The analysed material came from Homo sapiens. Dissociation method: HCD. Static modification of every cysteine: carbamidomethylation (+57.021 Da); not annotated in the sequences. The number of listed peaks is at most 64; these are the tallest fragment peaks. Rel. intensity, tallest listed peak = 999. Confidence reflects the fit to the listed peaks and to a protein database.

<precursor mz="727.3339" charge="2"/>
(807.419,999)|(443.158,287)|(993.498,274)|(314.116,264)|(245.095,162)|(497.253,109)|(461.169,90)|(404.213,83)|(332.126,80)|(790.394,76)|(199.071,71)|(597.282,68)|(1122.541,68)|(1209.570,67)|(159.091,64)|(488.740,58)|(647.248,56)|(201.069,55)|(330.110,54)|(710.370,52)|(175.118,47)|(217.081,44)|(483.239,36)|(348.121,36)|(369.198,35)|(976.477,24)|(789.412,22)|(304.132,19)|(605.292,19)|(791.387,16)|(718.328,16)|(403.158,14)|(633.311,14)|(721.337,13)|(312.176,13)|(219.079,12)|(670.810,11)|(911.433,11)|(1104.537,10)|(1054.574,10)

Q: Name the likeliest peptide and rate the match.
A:
1. (ac)-AMSEWPLNNGHR - 99%

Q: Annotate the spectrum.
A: 159.091 -> immonium W, 175.118 -> y1, 199.071 -> internal SE-H2O, 201.069 -> internal MS-H2O, 217.081 -> internal SE, 219.079 -> internal MS, 245.095 -> b2, 304.132 -> a3, 312.176 -> y2, 314.116 -> b3-H2O, 330.110 -> internal MSE-H2O, 332.126 -> b3, 348.121 -> internal MSE, 369.198 -> y3, 403.158 -> internal SEW, 404.213 -> y7++, 443.158 -> b4-H2O, 461.169 -> b4, 483.239 -> y4, 488.740 -> y8-NH3++, 497.253 -> y8++, 597.282 -> y5, 605.292 -> y10++, 633.311 -> internal PLNNGH, 647.248 -> b5, 670.810 -> y11++, 710.370 -> y6, 718.328 -> precursor-H2O++, 790.394 -> y7-NH3, 807.419 -> y7, 976.477 -> y8-NH3, 993.498 -> y8, 1104.537 -> y9-H2O, 1122.541 -> y9, 1209.570 -> y10

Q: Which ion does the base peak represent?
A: m/z 807.419 corresponds to y7, i.e. the last 7 residues (PLNNGHR), charge 1+.